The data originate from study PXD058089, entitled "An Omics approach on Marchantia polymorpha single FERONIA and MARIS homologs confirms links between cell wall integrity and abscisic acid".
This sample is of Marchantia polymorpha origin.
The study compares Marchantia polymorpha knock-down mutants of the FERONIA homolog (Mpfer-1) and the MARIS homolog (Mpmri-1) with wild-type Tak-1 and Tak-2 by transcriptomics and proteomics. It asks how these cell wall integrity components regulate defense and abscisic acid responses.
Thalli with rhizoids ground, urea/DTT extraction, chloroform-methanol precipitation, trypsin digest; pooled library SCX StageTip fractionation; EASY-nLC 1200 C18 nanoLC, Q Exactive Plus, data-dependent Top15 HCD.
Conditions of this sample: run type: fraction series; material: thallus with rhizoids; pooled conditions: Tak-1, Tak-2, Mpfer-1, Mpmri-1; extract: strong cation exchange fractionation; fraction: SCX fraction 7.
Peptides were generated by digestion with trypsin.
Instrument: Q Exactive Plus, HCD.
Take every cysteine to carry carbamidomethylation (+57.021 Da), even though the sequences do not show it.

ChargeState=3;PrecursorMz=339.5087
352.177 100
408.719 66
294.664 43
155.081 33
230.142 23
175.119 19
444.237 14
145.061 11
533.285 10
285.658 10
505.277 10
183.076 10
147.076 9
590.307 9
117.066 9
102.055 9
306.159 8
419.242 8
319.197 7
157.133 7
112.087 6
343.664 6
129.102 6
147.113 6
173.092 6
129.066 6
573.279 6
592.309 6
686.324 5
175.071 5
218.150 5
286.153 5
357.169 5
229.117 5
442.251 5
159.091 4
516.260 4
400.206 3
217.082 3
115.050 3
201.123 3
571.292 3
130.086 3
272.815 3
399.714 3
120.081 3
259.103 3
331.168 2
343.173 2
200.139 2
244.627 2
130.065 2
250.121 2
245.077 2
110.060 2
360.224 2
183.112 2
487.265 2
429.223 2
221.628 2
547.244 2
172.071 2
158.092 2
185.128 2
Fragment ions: 102.055 is a1, 112.087 is immonium R-NH3, 157.133 is int AL-CO, 158.092 is y1-NH3, 173.092 is a2, 175.119 is y1, 183.076 is b2-H2O, 185.128 is int AL, 201.123 is int LD-CO, 217.082 is int DE-CO, 221.628 is y3-NH3²⁺, 229.117 is int LD, 230.142 is y3²⁺, 245.077 is int DE, 272.815 is y6³⁺, 285.658 is y4-H2O²⁺, 286.153 is y4-NH3²⁺, 294.664 is y4²⁺, 343.173 is y5-H2O²⁺, 343.664 is y5-NH3²⁺, 352.177 is y5²⁺, 399.714 is y6-H2O²⁺, 400.206 is y6-NH3²⁺, 408.719 is y6²⁺, 442.251 is y3-NH3, 444.237 is y7²⁺, 571.292 is y4-NH3, 686.324 is y5-NH3
Candidates:
- EALDEQRR | 0.99
Mods: none | Chemical formula: C40H69N15O16 | Share of listed intensity explained: 64% | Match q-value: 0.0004 | Precursor neutral mass: 1015.504 Da | Order not fixed by the main ion series: Q6-R7